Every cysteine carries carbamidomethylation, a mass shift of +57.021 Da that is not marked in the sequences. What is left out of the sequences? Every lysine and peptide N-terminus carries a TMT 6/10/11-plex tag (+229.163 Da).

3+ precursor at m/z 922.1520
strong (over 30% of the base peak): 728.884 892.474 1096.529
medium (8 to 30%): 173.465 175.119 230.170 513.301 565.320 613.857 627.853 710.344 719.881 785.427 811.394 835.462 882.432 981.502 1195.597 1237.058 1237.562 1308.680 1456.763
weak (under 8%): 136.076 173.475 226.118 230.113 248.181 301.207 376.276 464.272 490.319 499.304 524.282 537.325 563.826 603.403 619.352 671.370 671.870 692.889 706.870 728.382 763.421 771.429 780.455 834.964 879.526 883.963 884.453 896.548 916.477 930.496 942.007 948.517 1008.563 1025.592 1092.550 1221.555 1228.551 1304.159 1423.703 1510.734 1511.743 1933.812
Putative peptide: GRPGTVVETQSDLVDVATGEVYSR
Confidence: 99%
PTMs: only the fixed ones
Elemental formula: C115[13C]4H195N32[15N]O42
Error: +3.6 ppm
Share of listed intensity explained: 73%
Protein: Uncharacterized protein (CTHT_0073170, G0SHS2)
Protein positions: 124-147
Protein's organism: Chaetomium thermophilum
Observed mass: 2763.434 Da
Order not shown by the fragments: G1-V7, G19-E20, V21-S23
Interpreted peaks: b(12)^2+ = 728.884, b(15)^2+ = 892.474, y(10) = 1096.529, y(8) = 882.432, y(9) = 981.502, b(13)^2+ = 785.427, y(7) = 811.394, y(11) = 1195.597, y(12) = 1308.680, b(8)^2+ = 513.301, whole tag = 230.170, b(10)^2+ = 627.853, b(14)^2+ 13C = 835.462, y(6) = 710.344, b(12)-H2O^2+ = 719.881, b(12) = 1456.763, y(1) = 175.119, b(14)^2+ = 834.964, p-NH3^3+ = 916.477, imm. Y = 136.076, b(11)^2+ 13C = 671.870, y(4) = 524.282, b(11)^2+ = 671.370, b(8) = 1025.592, b(16)^2+ = 942.007, internal TQ = 230.113, b(15)-NH3^2+ = 883.963, y(13) = 1423.703, y(14) 13C = 1511.743, b(6)-NH3 = 780.455, b(9)^2+ = 563.826, y(14) = 1510.734, b(7)-NH3 = 879.526, b(8)-NH3 = 1008.563, b(7) = 896.548

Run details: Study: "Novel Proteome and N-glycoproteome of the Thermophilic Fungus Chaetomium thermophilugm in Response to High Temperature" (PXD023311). This sample is of Thermochaetoides thermophila origin. Sample details: strain: CGMCC 3.17990; material: mycelium; medium: CCM medium; time: 3 days growth; temperature: 30, 50 and 55 °C mixed in one TMT set; fraction: 4. The protease used was trypsin. Instrument used: Q Exactive Plus. Fragmentation used: HCD.